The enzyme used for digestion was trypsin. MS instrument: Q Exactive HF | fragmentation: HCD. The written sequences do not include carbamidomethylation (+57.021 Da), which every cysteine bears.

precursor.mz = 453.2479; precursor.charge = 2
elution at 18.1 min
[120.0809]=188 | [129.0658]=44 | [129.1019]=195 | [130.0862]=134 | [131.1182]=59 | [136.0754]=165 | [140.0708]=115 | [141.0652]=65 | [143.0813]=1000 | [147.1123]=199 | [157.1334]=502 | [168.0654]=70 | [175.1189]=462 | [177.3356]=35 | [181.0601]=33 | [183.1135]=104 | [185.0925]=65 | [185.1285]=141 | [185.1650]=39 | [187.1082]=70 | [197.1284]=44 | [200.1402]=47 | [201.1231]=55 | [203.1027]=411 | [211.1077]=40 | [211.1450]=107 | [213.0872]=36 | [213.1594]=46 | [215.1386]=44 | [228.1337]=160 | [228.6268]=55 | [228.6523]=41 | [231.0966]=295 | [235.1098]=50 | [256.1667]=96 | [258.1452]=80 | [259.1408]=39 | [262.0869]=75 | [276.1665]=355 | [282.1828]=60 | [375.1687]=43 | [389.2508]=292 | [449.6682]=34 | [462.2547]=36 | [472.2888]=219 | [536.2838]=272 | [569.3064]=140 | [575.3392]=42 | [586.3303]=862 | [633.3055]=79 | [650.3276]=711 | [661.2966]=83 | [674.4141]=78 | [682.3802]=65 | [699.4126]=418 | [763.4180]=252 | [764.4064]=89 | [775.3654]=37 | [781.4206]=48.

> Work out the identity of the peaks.
  143.0813 b2
  175.1189 y1
  256.1667 b3
  259.1408 y2-NH3
  276.1665 y2
  375.1687 internal LNM[+15.9949]
  389.2508 y3
  472.2888 y4-CH4SO
  536.2838 y4
  586.3303 y5-CH4SO
  633.3055 y5-NH3
  650.3276 y5
  699.4126 y6-CH4SO
  763.4180 y6

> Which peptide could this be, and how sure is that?
AALNM[+15.9949]LTR
Certainty: confident

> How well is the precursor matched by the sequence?
That is an error of +1.3 ppm, since the calculated m/z is 453.2473.

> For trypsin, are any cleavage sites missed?
It has none.

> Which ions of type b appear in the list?
b2 and b3.